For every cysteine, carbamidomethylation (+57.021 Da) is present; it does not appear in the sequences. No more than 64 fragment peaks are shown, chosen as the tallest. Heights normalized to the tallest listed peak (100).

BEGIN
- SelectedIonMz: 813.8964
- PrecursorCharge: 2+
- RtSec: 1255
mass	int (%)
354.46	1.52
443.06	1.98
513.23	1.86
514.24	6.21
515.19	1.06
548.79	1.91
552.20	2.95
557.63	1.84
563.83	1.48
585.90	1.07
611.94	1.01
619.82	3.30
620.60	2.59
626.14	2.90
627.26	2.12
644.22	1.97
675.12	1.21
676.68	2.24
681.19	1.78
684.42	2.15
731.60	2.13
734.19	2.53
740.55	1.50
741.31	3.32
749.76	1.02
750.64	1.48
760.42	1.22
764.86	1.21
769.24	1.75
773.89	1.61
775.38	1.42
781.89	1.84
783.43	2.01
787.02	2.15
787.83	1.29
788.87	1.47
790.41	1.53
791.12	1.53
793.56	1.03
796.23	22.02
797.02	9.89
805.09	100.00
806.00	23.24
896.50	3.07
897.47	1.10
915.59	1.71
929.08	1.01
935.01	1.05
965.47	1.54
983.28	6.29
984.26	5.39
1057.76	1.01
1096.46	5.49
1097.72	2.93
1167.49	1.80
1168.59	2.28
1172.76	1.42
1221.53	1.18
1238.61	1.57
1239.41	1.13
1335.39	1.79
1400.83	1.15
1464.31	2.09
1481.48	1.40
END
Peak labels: y4+ 552.20; y7+ 896.50; y8+ 983.28; y9+ 1096.46; y11++ 619.82; y12++ 684.42; b5-NH3+ 514.24; b6-H2O+ 626.14; p-H2O++ 805.09; b5-NH3+ 13C 515.19; y7+ 13C 897.47
Peptide: QMEAALSSKENYQK
Estimated confidence: near certain
Formula: C68H111N19O25S
Explained intensity: 49%
From protein: Mitochondrial peptide methionine sulfoxide reductase (MSRA, Q9UJ68)
Position in protein: 168-181
Taxon: Homo sapiens

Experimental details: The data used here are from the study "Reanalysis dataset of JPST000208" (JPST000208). Derived from Homo sapiens. The sample: material: cultured cells; health: colorectal cancer; mixed cell lines: SW480 (non-metastatic) and SW620 (metastatic). Protease used: trypsin. Analysis was carried out on LTQ Orbitrap Velos. MS2 resolution: low (0.5 m/z tolerance).